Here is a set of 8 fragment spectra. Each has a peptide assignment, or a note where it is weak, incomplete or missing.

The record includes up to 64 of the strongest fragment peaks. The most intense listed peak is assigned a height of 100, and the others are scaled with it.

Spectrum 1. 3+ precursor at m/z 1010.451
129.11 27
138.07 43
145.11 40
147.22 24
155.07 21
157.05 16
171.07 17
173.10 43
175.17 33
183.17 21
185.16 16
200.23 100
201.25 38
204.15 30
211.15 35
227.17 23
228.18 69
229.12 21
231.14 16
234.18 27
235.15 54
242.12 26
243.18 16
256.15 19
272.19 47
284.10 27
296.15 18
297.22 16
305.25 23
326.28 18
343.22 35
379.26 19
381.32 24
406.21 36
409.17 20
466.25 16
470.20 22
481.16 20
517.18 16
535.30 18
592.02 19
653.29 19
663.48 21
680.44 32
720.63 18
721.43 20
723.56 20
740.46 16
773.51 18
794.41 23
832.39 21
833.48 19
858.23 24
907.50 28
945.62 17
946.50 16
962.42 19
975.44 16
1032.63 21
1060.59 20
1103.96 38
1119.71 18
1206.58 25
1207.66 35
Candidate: NLDSS(+79.97)PETSSSMSSVPHSSSIANLQTASK 30%; alternatively NLDSSPETSSSMSS(+79.97)VPHSSSIANLQTASK 20%; alternatively NLDSSPETSSSMS(+79.97)SVPHSSSIANLQTASK 15%; alternatively NLDSSPETSSS(+79.97)MSSVPHSSSIANLQTASK 10%
Observed mass: 3028.331 Da
Peak labels, assuming the first: 147.22 [y1]; 234.18 [y2]; 305.25 [y3]; 406.21 [y4]; 381.32 [y7²⁺]; 832.39 [y8]; 945.62 [y9]; 1032.63 [y10]; 1119.71 [y11]; 1206.58 [y12]; 481.16 [y14³⁺]; 1103.96 [y22²⁺]; 228.18 [b2]; 343.22 [b3]; 129.11 [y1-H2O]; 211.15 [b2-NH3]; 200.23 [a2]

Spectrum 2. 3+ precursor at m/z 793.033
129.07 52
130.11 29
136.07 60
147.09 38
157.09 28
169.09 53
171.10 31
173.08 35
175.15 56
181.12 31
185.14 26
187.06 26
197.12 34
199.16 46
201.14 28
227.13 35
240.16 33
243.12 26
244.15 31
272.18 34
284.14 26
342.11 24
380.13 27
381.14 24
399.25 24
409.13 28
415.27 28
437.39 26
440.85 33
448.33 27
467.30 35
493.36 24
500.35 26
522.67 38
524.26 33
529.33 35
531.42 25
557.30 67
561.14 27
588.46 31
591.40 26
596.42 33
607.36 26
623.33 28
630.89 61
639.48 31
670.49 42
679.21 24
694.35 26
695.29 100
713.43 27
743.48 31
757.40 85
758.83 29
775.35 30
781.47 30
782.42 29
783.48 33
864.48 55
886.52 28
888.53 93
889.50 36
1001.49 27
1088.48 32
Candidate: GELHSGSLT(+79.97)PTESIMSLGTHSR 50%; alternatively GELHSGS(+79.97)LTPTESIMSLGTHSR 20%; alternatively GELHSGSLTPT(+79.97)ESIMSLGTHSR 10%; alternatively GELHS(+79.97)GSLTPTESIMSLGTHSR 10%
Observed mass: 2376.077 Da
Peak labels, assuming the first: 175.15 [y1]; 399.25 [y3]; 500.35 [y4]; 557.30 [y5]; 670.49 [y6]; 757.40 [y7]; 888.53 [y8]; 1001.49 [y9]; 1088.48 [y10]; 187.06 [b2]; 524.26 [b5]; 781.47 [b8]; 157.09 [y1-H2O]; 169.09 [b2-H2O]; 864.48 [b9-H3PO4]; 596.42 [b12-H3PO4²⁺]; 272.18 [a3]; 889.50 [y8 iso1]

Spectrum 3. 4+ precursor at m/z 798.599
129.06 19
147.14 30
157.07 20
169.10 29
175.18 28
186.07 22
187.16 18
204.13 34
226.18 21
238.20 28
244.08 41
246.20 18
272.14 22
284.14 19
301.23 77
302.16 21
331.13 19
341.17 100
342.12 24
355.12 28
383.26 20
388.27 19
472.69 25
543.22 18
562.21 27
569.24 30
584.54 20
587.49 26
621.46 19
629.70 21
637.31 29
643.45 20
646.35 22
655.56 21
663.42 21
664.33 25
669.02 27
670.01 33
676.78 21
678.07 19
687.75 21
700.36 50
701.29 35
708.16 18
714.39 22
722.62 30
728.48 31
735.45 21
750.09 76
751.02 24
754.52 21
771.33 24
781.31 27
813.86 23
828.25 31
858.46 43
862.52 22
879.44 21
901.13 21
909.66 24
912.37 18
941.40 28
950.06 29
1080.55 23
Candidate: SSS(+79.97)PSSPAAVNHHSSSDISPVSNESTSSSPGK 55%; alternatively SSSPSS(+79.97)PAAVNHHSSSDISPVSNESTSSSPGK 15%; alternatively SS(+79.97)SPSSPAAVNHHSSSDISPVSNESTSSSPGK 10%
Observed mass: 3190.367 Da
Peak labels, assuming the first: 147.14 [y1]; 204.13 [y2]; 301.23 [y3]; 388.27 [y4]; 238.20 [y5²⁺]; 562.21 [y6]; 663.42 [y7]; 879.44 [y9]; 1080.55 [y11]; 828.25 [y25³⁺]; 175.18 [b2]; 781.31 [b8]; 858.46 [b17²⁺]; 646.35 [y7-NH3]; 157.07 [b2-H2O]; 244.08 [b3-H3PO4]; 341.17 [b4-H3PO4]; 621.46 [b13-H3PO4²⁺]; 909.66 [b19-H3PO4²⁺]

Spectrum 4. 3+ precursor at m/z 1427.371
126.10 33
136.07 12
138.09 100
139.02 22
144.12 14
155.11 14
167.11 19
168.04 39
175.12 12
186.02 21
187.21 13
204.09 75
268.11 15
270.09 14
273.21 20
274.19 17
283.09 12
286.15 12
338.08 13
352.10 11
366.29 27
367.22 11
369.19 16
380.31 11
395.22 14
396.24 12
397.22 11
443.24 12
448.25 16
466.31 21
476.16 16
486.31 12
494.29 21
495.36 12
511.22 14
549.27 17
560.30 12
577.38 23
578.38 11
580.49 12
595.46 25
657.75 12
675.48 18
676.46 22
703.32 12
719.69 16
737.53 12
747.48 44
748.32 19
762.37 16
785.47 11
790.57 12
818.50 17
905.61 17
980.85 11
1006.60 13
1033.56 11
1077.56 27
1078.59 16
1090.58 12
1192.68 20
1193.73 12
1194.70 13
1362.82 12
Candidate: unidentified
Observed mass: 4279.091 Da

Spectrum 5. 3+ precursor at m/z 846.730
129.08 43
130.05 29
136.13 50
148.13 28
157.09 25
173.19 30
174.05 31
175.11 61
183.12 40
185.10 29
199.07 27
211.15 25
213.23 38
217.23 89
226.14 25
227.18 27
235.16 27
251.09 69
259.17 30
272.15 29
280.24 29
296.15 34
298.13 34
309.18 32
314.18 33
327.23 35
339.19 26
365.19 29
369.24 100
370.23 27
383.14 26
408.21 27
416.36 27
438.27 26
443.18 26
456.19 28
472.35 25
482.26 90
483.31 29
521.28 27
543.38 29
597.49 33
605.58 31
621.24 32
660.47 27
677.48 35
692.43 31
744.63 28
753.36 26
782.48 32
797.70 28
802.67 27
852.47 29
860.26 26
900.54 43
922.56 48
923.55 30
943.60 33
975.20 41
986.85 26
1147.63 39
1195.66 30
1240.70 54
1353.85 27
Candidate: no confident match
Observed mass: 2537.168 Da

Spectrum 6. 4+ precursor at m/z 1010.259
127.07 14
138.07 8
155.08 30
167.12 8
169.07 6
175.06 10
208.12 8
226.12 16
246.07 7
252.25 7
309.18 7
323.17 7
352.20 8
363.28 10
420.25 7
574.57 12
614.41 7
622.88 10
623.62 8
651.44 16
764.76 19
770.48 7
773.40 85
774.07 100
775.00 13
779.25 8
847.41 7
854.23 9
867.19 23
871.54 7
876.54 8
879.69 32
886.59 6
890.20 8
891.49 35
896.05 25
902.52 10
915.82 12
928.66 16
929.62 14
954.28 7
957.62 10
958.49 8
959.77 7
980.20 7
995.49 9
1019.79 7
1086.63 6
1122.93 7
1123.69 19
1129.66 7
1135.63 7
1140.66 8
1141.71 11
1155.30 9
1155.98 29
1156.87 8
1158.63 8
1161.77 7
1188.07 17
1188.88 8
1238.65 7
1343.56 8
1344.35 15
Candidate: unknown
Observed mass: 4037.007 Da

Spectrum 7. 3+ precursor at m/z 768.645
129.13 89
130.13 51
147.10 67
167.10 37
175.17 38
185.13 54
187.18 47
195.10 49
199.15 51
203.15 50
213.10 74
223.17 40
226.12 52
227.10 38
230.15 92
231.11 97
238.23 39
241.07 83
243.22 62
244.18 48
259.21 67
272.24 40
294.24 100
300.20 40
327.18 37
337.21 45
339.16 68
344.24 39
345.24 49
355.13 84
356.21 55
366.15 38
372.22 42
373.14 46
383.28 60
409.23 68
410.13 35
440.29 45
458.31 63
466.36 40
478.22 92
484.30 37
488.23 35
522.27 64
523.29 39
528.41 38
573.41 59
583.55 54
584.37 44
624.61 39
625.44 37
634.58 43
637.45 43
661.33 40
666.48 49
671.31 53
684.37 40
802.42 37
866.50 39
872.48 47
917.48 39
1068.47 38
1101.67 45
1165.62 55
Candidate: EENQTGPTTT(+79.97)PSDTQDLDM(+15.99)K 50%; alternatively EENQTGPT(+79.97)TTPSDTQDLDM(+15.99)K 20%; alternatively EENQT(+79.97)GPTTTPSDTQDLDM(+15.99)K 15%; alternatively EENQTGPTT(+79.97)TPSDTQDLDM(+15.99)K 10%
Observed mass: 2302.913 Da
Peak labels, assuming the first: 147.10 [y1]; 294.24 [y2]; 409.23 [y3]; 522.27 [y4]; 637.45 [y5]; 866.50 [y7]; 1068.47 [y9]; 1165.62 [y10]; 583.55 [y10²⁺]; 259.21 [b2]; 373.14 [b3]; 129.13 [y1-H2O]; 231.11 [a2]; 345.24 [a3]

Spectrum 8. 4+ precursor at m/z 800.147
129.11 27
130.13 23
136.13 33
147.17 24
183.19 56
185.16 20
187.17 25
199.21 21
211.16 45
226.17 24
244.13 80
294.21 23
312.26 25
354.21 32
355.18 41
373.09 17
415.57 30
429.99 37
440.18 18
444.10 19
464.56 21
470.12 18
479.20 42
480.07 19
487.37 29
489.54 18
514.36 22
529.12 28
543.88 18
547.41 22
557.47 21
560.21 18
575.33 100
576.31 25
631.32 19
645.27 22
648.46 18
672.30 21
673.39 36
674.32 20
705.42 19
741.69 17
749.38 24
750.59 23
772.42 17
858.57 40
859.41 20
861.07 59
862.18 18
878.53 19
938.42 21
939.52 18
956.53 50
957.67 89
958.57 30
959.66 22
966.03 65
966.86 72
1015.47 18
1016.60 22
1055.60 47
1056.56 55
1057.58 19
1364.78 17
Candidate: AS(+79.97)PSHIPSVVVLPITQQGYQHEYVDQPK 80%; alternatively ASPS(+79.97)HIPSVVVLPITQQGYQHEYVDQPK 20%
Observed mass: 3196.559 Da
Peak labels, assuming the first: 147.17 [y1]; 244.13 [y2]; 487.37 [y4]; 749.38 [y6]; 878.53 [y7]; 1015.47 [y8]; 861.07 [y14²⁺]; 966.03 [y16²⁺]; 560.21 [b5]; 673.39 [b6]; 956.53 [b9]; 1055.60 [b10]; 1364.78 [b13]; 129.11 [y1-H2O]; 226.17 [y2-H2O]; 575.33 [b6-H3PO4]; 858.57 [b9-H3PO4]; 429.99 [b9-H3PO4²⁺]; 529.12 [b11-H3PO4²⁺]; 211.16 [a2]; 479.20 [b9²⁺ or b10-H3PO4²⁺]; 136.13 [immonium Y]; 576.31 [b6-H3PO4 iso1]; 674.32 [b6 iso1]; 859.41 [b9-H3PO4 iso1]

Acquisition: This sample is of Mus musculus origin. The experiment used Orbitrap Fusion Lumos as its mass spectrometer. Fragment m/z values are accurate only to about 0.5.